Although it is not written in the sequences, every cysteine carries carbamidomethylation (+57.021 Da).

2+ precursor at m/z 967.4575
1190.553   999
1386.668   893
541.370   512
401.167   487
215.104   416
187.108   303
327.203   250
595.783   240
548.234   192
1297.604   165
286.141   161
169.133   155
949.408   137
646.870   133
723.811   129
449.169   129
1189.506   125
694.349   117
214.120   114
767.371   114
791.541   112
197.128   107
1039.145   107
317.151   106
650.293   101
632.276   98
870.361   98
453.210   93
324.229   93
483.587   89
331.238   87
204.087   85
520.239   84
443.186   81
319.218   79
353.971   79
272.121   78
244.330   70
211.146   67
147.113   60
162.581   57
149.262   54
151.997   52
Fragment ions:
- 1190.553: y11
- 1386.668: y13
- 401.167: b4
- 215.104: b2
- 187.108: a2
- 595.783: y11++
- 548.234: b5
- 286.141: b3
- 169.133: internal-PV-CO
- 767.371: y14++
- 197.128: internal-PV
- 650.293: y6
- 632.276: y6-H2O
- 520.239: a5
- 147.113: y1
Likeliest peptide: DVADFPVPTQDVTTADDK
Reliability: 0.90
Mods: none | Theoretical neutral mass: 1932.8953 Da | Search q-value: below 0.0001 | Protein: RalBP1-associated Eps domain-containing protein 2 (Reps2, Q80XA6) | Protein positions: 395-412 | Protein's organism: Mus musculus | Precursor neutral mass: 1932.900 Da | Stretches of unproven order: D1-V2, P6-V7, P8-V12, T13-D17

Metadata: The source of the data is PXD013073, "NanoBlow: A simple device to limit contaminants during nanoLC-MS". The sample material stems from Mus musculus. Experimental condition: material: brain tryptic digest; dose: 100 ng peptide injected. The protein sample was treated with trypsin for digestion. MS instrument: Q Exactive | fragmentation: HCD.